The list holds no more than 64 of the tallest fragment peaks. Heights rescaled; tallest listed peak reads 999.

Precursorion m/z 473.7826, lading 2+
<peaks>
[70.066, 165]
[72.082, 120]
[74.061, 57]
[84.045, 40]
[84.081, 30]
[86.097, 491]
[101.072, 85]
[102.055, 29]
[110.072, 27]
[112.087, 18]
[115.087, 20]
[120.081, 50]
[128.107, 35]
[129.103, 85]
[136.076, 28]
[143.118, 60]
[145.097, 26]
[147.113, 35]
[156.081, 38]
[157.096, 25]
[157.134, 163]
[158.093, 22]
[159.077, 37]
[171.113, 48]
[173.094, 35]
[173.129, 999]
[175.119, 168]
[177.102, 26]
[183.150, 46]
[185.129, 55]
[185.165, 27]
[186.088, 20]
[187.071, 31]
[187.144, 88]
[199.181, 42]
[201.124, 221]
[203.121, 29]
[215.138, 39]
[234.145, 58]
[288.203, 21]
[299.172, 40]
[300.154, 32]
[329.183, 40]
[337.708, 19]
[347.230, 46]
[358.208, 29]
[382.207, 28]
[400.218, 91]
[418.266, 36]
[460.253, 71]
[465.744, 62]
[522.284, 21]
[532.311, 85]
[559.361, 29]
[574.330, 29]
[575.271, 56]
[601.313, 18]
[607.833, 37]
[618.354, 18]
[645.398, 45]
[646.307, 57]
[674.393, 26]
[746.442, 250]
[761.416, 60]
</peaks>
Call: TVTINALSK [99%]
Error: +1.2 ppm
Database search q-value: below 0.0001
Protein match: Transaminase (FRAAL6066, Q0RCY4)
Peaks accounted for: {"Imm-V": 72.08, "a1+": 74.06, "Imm-K-NH3": 84.08, "Imm-L/I": 86.10, "y1-H2O+": 129.10, "y1+": 147.11, "internal AL-CO": 157.13, "internal NA-CO": 158.09, "a2+": 173.13, "internal AL": 185.13, "internal NA": 186.09, "internal TI-CO": 187.14, "b2+": 201.12, "internal TI": 215.14, "y2+": 234.15, "internal INA": 299.17, "internal TIN": 329.18, "y3+": 347.23, "internal TINA": 400.22, "y4+": 418.27, "y5+": 532.31, "y6+": 645.40, "y7+": 746.44}

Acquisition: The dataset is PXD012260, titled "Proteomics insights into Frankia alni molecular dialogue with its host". The origin of the sample is Frankia alni ACN14a. Experimental condition: strain: ACN14a. The proteins were cleaved with trypsin. The spectra were recorded on Q Exactive.